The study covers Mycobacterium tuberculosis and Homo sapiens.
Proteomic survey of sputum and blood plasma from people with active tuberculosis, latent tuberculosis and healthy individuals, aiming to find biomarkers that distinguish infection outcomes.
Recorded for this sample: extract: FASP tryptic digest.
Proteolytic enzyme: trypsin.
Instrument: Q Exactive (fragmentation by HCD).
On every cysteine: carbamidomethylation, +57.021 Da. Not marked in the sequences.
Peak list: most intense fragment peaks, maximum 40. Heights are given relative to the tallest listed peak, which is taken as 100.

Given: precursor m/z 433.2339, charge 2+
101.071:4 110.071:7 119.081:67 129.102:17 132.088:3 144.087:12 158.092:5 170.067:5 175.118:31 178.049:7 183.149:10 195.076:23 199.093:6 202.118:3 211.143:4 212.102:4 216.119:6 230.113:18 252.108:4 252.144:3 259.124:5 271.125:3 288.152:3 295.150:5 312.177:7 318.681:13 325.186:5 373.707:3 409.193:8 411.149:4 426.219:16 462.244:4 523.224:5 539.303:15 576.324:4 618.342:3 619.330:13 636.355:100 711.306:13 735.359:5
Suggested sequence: TQPLNHR
P(correct): 0.99
Calculated mass: 864.4566 Da | Share of listed intensity explained: 58% | Backbone bonds with an ion: 5 of 6 | Taxon: Homo sapiens | Stretches of unproven order: T1-Q2
Peak identities: y_1 175.118 | y_2 312.177 | y_3 426.219 | y_4 539.303 | y_5 636.355 | y_5++ 318.681 | b_2 230.113 | y_1-NH3 158.092 | y_2-NH3 295.150 | y_3-NH3 409.193 | y_5-NH3 619.330 | b_2-H2O 212.102 | a_2 202.118 | internal PL-CO 183.149 | internal PL 211.143 | internal NH 252.108 | internal PLN 325.186 | internal PLNH 462.244 | immonium Q 101.071 | immonium H 110.071